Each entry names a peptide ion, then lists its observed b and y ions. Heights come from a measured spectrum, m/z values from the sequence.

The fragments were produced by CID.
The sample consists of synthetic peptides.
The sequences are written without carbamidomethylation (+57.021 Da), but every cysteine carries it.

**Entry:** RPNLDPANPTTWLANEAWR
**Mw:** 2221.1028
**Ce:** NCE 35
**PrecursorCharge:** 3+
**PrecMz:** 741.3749
mz[361.198]=350 = y(2)
mz[430.225]=10 = y(7)²⁺
mz[432.235]=180 = y(3)
mz[439.728]=30 = b(8)²⁺
mz[481.288]=20 = b(4)
mz[488.254]=20 = b(9)²⁺
mz[523.264]=80 = y(8)²⁺
mz[538.778]=110 = b(10)²⁺
mz[561.278]=110 = y(4)
mz[573.788]=60 = y(9)²⁺
mz[589.302]=130 = b(11)²⁺
mz[596.315]=90 = b(5)
mz[624.312]=20 = y(10)²⁺
mz[672.838]=460 = y(11)²⁺
mz[675.321]=470 = y(5)
mz[682.341]=350 = b(12)²⁺
mz[693.368]=20 = b(6)
mz[729.860]=569 = y(12)²⁺
mz[746.358]=240 = y(6)
mz[764.405]=70 = b(7)
mz[765.378]=120 = y(13)²⁺
mz[774.402]=789 = b(14)²⁺
mz[813.905]=20 = y(14)²⁺
mz[831.423]=160 = b(15)²⁺
mz[859.442]=290 = y(7)
mz[878.448]=250 = b(8)
mz[895.945]=340 = b(16)²⁺
mz[927.960]=10 = y(16)²⁺
mz[931.463]=999 = b(17)²⁺
mz[975.501]=20 = b(9)
mz[1024.503]=519 = b(18)²⁺
mz[1045.521]=170 = y(8)
mz[1076.548]=40 = b(10)
mz[1146.569]=70 = y(9)
mz[1177.596]=50 = b(11)
mz[1344.670]=10 = y(11)

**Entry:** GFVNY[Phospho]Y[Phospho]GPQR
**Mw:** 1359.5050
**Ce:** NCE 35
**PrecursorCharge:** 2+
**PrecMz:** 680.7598
mz[205.097]=40 = b(2)
mz[303.178]=30 = y(2)
mz[304.166]=140 = b(3)
mz[350.644]=10 = y(5)²⁺
mz[400.230]=180 = y(3)
mz[418.208]=130 = b(4)
mz[457.252]=290 = y(4)
mz[472.159]=30 = y(6)²⁺
mz[529.181]=430 = y(7)²⁺
mz[578.715]=999 = y(8)²⁺
mz[652.249]=569 = y(9)²⁺
mz[661.238]=360 = b(5)
mz[700.281]=460 = y(5)
mz[904.268]=120 = b(6)
mz[943.311]=470 = y(6)
mz[961.289]=110 = b(7)
mz[1057.354]=799 = y(7)
mz[1058.342]=250 = b(8)
mz[1156.422]=30 = y(8)
mz[1186.401]=130 = b(9)

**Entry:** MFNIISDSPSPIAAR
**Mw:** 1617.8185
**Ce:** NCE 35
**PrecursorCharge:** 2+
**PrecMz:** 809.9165
mz[246.156]=10 = y(2)
mz[279.116]=30 = b(2)
mz[317.193]=80 = y(3)
mz[393.159]=180 = b(3)
mz[506.243]=250 = b(4)
mz[527.330]=120 = y(5)
mz[557.299]=10 = y(11)²⁺
mz[614.362]=40 = y(6)
mz[619.327]=300 = b(5)
mz[670.862]=60 = y(13)²⁺
mz[706.359]=100 = b(6)
mz[711.415]=609 = y(7)
mz[744.396]=20 = y(14)²⁺
mz[798.447]=320 = y(8)
mz[821.386]=50 = b(7)
mz[908.418]=270 = b(8)
mz[913.474]=310 = y(9)
mz[1000.506]=999 = y(10)
mz[1005.471]=20 = b(9)
mz[1092.503]=60 = b(10)
mz[1113.590]=589 = y(11)
mz[1226.674]=60 = y(12)
mz[1302.640]=110 = b(12)
mz[1340.717]=20 = y(13)
mz[1373.677]=50 = b(13)
mz[1444.714]=40 = b(14)

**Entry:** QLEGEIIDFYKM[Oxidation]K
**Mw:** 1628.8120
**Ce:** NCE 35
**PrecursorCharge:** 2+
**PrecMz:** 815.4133
mz[294.148]=62 = y(2)
mz[371.193]=31 = b(3)
mz[422.243]=31 = y(3)
mz[537.289]=62 = y(8)²⁺
mz[585.307]=62 = y(4)
mz[601.810]=62 = y(9)²⁺
mz[630.321]=156 = y(10)²⁺
mz[668.843]=562 = b(11)²⁺
mz[670.341]=62 = b(6)
mz[694.842]=156 = y(11)²⁺
mz[732.375]=312 = y(5)
mz[742.361]=62 = b(12)²⁺
mz[751.384]=187 = y(12)²⁺
mz[783.425]=999 = b(7)
mz[847.402]=219 = y(6)
mz[898.452]=94 = b(8)
mz[960.486]=219 = y(7)
mz[1073.570]=156 = y(8)
mz[1202.613]=31 = y(9)
mz[1259.634]=94 = y(10)
mz[1336.678]=31 = b(11)
mz[1388.677]=62 = y(11)
mz[1483.714]=62 = b(12)
mz[1501.761]=156 = y(12)

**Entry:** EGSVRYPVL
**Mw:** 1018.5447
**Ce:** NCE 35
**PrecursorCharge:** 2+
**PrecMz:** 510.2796
mz[324.197]=87 = y(5)²⁺
mz[328.223]=319 = y(3)
mz[373.172]=29 = b(4)
mz[395.198]=130 = b(7)²⁺
mz[417.248]=14 = y(7)²⁺
mz[444.732]=999 = b(8)²⁺
mz[491.286]=319 = y(4)
mz[529.273]=145 = b(5)
mz[647.388]=232 = y(5)
mz[692.336]=145 = b(6)
mz[746.456]=58 = y(6)
mz[789.389]=14 = b(7)
mz[833.488]=29 = y(7)
mz[888.457]=203 = b(8)

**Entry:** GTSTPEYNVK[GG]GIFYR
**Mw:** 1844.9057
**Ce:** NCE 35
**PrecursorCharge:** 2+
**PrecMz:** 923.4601
mz[338.182]=40 = y(2)
mz[485.251]=260 = y(3)
mz[598.335]=30 = y(4)
mz[637.338]=30 = y(9)²⁺
mz[655.356]=370 = y(5)
mz[736.315]=10 = b(7)
mz[750.386]=999 = y(11)²⁺
mz[800.910]=180 = y(12)²⁺
mz[844.426]=80 = y(13)²⁺
mz[850.358]=20 = b(8)
mz[894.949]=30 = y(14)²⁺
mz[897.494]=270 = y(6)
mz[949.426]=20 = b(9)
mz[996.562]=100 = y(7)
mz[1110.605]=190 = y(8)
mz[1191.564]=120 = b(10)
mz[1248.585]=20 = b(11)
mz[1273.669]=120 = y(9)
mz[1361.670]=140 = b(12)
mz[1402.711]=30 = y(10)
mz[1499.764]=300 = y(11)
mz[1508.738]=40 = b(13)
mz[1671.801]=30 = b(14)

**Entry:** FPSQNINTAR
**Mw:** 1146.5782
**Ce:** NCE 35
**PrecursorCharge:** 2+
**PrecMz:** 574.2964
mz[175.119]=20 = y(1)
mz[245.128]=70 = b(2)
mz[246.156]=30 = y(2)
mz[332.160]=30 = b(3)
mz[347.204]=60 = y(3)
mz[408.720]=20 = y(7)²⁺
mz[452.236]=60 = y(8)²⁺
mz[460.219]=40 = b(4)
mz[461.247]=260 = y(4)
mz[500.762]=999 = y(9)²⁺
mz[687.346]=40 = b(6)
mz[688.374]=300 = y(6)
mz[801.389]=20 = b(7)
mz[816.432]=120 = y(7)
mz[903.464]=430 = y(8)
mz[973.474]=20 = b(9)
mz[1000.517]=30 = y(9)

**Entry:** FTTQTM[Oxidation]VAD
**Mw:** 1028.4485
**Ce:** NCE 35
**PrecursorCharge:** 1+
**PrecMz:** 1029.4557
mz[451.186]=60 = y(4)
mz[478.230]=60 = b(4)
mz[552.233]=120 = y(5)
mz[579.277]=72 = b(5)
mz[680.292]=96 = y(6)
mz[726.313]=301 = b(6)
mz[781.340]=289 = y(7)
mz[825.381]=891 = b(7)
mz[882.387]=915 = y(8)
mz[896.418]=999 = b(8)

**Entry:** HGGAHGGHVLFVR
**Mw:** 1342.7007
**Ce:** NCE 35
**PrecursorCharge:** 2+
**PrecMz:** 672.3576
mz[195.088]=40 = b(2)
mz[252.109]=70 = b(3)
mz[274.187]=40 = y(2)
mz[323.146]=200 = b(4)
mz[356.157]=20 = b(8)²⁺
mz[405.691]=30 = b(9)²⁺
mz[414.248]=10 = y(7)²⁺
mz[421.256]=130 = y(3)
mz[442.759]=80 = y(8)²⁺
mz[460.205]=160 = b(5)
mz[462.233]=70 = b(10)²⁺
mz[511.288]=270 = y(9)²⁺
mz[517.227]=90 = b(6)
mz[534.340]=190 = y(4)
mz[535.768]=110 = b(11)²⁺
mz[546.807]=40 = y(10)²⁺
mz[574.248]=50 = b(7)
mz[575.317]=559 = y(11)²⁺
mz[585.302]=50 = b(12)²⁺
mz[603.828]=999 = y(12)²⁺
mz[633.408]=130 = y(5)
mz[711.307]=60 = b(8)
mz[770.467]=130 = y(6)
mz[810.375]=120 = b(9)
mz[827.489]=240 = y(7)
mz[884.510]=879 = y(8)
mz[923.459]=130 = b(10)
mz[1021.569]=509 = y(9)
mz[1070.528]=70 = b(11)
mz[1092.606]=140 = y(10)
mz[1149.628]=220 = y(11)
mz[1169.596]=150 = b(12)
mz[1206.649]=90 = y(12)

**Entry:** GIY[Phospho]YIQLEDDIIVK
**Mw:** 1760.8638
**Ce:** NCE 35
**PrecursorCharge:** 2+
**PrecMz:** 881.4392
mz[359.265]=80 = y(3)
mz[414.142]=30 = b(3)
mz[416.227]=10 = y(7)²⁺
mz[472.349]=90 = y(4)
mz[577.206]=150 = b(4)
mz[587.376]=50 = y(5)
mz[593.340]=60 = y(10)²⁺
mz[674.872]=50 = y(11)²⁺
mz[690.290]=230 = b(5)
mz[702.403]=200 = y(6)
mz[796.386]=430 = y(12)²⁺
mz[818.348]=350 = b(6)
mz[831.446]=719 = y(7)
mz[852.928]=999 = y(13)²⁺
mz[931.432]=410 = b(7)
mz[944.530]=420 = y(8)
mz[1060.475]=190 = b(8)
mz[1072.589]=340 = y(9)
mz[1175.502]=100 = b(9)
mz[1185.672]=200 = y(10)
mz[1290.529]=100 = b(10)
mz[1348.736]=30 = y(11)
mz[1403.613]=100 = b(11)
mz[1516.697]=60 = b(12)
mz[1591.766]=10 = y(12)
mz[1615.766]=150 = b(13)

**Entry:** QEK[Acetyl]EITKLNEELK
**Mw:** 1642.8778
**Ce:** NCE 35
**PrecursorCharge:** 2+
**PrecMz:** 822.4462
mz[258.108]=220 = b(2)
mz[389.239]=529 = y(3)
mz[428.214]=10 = b(3)
mz[437.256]=10 = y(7)²⁺
mz[450.245]=10 = b(7)²⁺
mz[487.779]=20 = y(8)²⁺
mz[506.787]=10 = b(8)²⁺
mz[518.282]=519 = y(4)
mz[544.322]=30 = y(9)²⁺
mz[557.257]=30 = b(4)
mz[563.809]=539 = b(9)²⁺
mz[608.843]=30 = y(10)²⁺
mz[628.330]=470 = b(10)²⁺
mz[632.325]=20 = y(5)
mz[670.341]=40 = b(5)
mz[692.851]=30 = b(11)²⁺
mz[693.896]=40 = y(11)²⁺
mz[745.409]=20 = y(6)
mz[749.393]=160 = b(12)²⁺
mz[758.417]=230 = y(12)²⁺
mz[771.388]=20 = b(6)
mz[899.483]=20 = b(7)
mz[974.552]=20 = y(8)
mz[1012.567]=80 = b(8)
mz[1126.610]=749 = b(9)
mz[1255.653]=999 = b(10)
mz[1497.780]=519 = b(12)
mz[1515.826]=100 = y(12)

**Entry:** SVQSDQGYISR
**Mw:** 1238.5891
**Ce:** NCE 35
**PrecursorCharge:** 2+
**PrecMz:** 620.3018
mz[187.108]=30 = b(2)
mz[262.151]=190 = y(2)
mz[315.166]=70 = b(3)
mz[375.235]=280 = y(3)
mz[402.198]=30 = b(4)
mz[517.225]=60 = b(5)
mz[527.252]=999 = y(9)²⁺
mz[538.298]=70 = y(4)
mz[576.786]=20 = y(10)²⁺
mz[595.320]=220 = y(5)
mz[645.284]=50 = b(6)
mz[702.305]=30 = b(7)
mz[723.378]=150 = y(6)
mz[838.405]=110 = y(7)
mz[865.369]=100 = b(8)
mz[925.437]=350 = y(8)
mz[978.453]=80 = b(9)
mz[1053.496]=120 = y(9)
mz[1065.485]=20 = b(10)

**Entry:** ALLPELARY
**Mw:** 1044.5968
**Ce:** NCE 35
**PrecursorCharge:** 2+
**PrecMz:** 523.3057
mz[182.081]=30 = y(1)
mz[185.128]=120 = b(2)
mz[298.213]=240 = b(3)
mz[338.182]=30 = y(2)
mz[374.703]=380 = y(6)²⁺
mz[395.265]=10 = b(4)
mz[409.219]=50 = y(3)
mz[431.245]=450 = y(7)²⁺
mz[432.769]=90 = b(8)²⁺
mz[487.787]=10 = y(8)²⁺
mz[637.392]=40 = b(6)
mz[651.346]=30 = y(5)
mz[708.429]=30 = b(7)
mz[748.399]=999 = y(6)
mz[861.483]=100 = y(7)
mz[864.530]=70 = b(8)

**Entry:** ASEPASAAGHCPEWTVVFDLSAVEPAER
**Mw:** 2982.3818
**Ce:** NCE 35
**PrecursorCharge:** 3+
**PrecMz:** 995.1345
mz[472.251]=460 = y(4)
mz[601.294]=370 = y(5)
mz[666.843]=10 = y(12)²⁺
mz[700.362]=400 = y(6)
mz[726.304]=20 = b(14)²⁺
mz[771.400]=260 = y(7)
mz[776.828]=20 = b(15)²⁺
mz[826.362]=70 = b(16)²⁺
mz[858.432]=240 = y(8)
mz[859.941]=80 = y(15)²⁺
mz[875.896]=90 = b(17)²⁺
mz[949.431]=70 = b(18)²⁺
mz[971.516]=70 = y(9)
mz[972.989]=20 = y(17)²⁺
mz[1006.944]=50 = b(19)²⁺
mz[1039.426]=10 = b(11)
mz[1063.486]=180 = b(20)²⁺
mz[1086.543]=50 = y(10)
mz[1107.002]=280 = b(21)²⁺
mz[1142.521]=300 = b(22)²⁺
mz[1185.563]=20 = y(21)²⁺
mz[1192.055]=709 = b(23)²⁺
mz[1221.081]=20 = y(22)²⁺
mz[1233.611]=90 = y(11)
mz[1256.576]=999 = b(24)²⁺
mz[1265.521]=20 = b(13)
mz[1332.679]=70 = y(12)
mz[1340.621]=10 = b(26)²⁺
mz[1348.642]=10 = y(25)²⁺
mz[1405.142]=50 = b(27)²⁺
mz[1431.748]=10 = y(13)
mz[1451.601]=10 = b(14)
mz[1651.717]=10 = b(16)